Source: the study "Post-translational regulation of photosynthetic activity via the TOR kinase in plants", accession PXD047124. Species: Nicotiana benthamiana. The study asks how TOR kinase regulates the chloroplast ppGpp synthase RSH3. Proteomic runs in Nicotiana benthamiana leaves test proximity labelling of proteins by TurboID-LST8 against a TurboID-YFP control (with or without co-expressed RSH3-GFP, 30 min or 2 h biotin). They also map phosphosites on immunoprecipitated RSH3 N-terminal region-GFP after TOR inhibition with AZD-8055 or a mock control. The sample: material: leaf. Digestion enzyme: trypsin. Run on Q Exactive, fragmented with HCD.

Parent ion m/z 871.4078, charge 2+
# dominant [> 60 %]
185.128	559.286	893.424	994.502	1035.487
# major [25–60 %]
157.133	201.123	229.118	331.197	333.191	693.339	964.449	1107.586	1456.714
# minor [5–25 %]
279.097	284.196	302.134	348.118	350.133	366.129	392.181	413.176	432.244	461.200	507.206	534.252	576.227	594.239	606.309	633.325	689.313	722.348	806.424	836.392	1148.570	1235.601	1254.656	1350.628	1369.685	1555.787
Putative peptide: DLYDSIAAGNYPEWK 0.99
Formula: C80H112N18O26
Monoisotopic mass: 1740.7995 Da
Precursor error: +0.9 ppm
Precursor neutral mass: 1740.801 Da
Order not fixed by the main ion series: D1-L2, A8-G9, P12-E13, W14-K15
Assigned peaks:
333.191,y2
559.286,y4
722.348,y5
836.392,y6
964.449,y8
1035.487,y9
1148.570,y10
1235.601,y11
1350.628,y12
229.118,b2
392.181,b3
507.206,b4
594.239,b5
576.227,b5-H2O
689.313,b6-H2O
201.123,a2
279.097,internal-YD
348.118,internal-YDS-H2O
366.129,internal-YDS
Probably co-isolated: AIVSDFITSLSSSTPSK/2 at m/z 870.46, with b2 185.128, b3 284.196, y3 331.197, y4 432.244, y6 606.309, b6 633.325, y7 693.339, y8 806.424, y10 994.502, y11 1107.586, y12 1254.656, y13 1369.685, y14 1456.714, y15 1555.787